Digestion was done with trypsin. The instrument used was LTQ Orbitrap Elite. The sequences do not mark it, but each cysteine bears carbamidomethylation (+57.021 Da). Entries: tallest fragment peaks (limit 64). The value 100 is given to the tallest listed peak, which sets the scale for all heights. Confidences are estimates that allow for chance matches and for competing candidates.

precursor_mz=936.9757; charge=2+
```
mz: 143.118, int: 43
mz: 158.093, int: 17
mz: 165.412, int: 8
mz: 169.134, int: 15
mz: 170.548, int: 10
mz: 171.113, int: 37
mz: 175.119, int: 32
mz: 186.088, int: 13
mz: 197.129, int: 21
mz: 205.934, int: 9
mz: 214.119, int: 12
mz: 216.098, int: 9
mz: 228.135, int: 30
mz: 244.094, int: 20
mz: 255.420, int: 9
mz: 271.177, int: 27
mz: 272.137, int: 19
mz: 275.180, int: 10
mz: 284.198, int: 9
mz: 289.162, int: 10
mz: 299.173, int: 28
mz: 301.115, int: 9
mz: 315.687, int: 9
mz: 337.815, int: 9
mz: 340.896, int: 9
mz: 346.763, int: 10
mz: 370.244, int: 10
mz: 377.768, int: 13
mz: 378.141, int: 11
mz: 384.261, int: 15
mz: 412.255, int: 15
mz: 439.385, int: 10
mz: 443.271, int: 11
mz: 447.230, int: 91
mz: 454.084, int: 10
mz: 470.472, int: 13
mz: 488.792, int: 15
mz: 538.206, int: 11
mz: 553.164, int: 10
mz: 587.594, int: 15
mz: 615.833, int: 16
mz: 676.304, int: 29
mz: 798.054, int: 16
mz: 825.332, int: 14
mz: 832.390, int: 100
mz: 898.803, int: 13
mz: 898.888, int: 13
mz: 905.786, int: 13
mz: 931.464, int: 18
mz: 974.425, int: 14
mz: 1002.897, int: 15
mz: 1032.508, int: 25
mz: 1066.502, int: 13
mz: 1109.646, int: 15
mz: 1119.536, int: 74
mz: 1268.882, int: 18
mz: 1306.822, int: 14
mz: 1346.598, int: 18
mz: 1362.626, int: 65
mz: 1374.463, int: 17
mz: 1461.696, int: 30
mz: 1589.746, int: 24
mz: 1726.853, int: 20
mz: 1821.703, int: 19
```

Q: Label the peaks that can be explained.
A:
  143.118 a2
  158.093 y1-17
  171.113 b2
  175.119 y1
  186.088 AGG internal
  214.119 VN internal
  216.098 SAG internal
  228.135 GAV internal
  244.094 NE internal
  272.137 y3-17
  284.198 b3
  289.162 y3
  384.261 a5
  412.255 b5
  447.230 y5
  676.304 y8
  832.390 y10
  931.464 y11
  1032.508 y12
  1119.536 y13
  1362.626 y15
  1461.696 y16
  1589.746 y18

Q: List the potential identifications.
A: GLIGAVNESTVGVGGDSAGGR
Confidence in the match: high
Other possibilities: -

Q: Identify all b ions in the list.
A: b2, b3 and b5.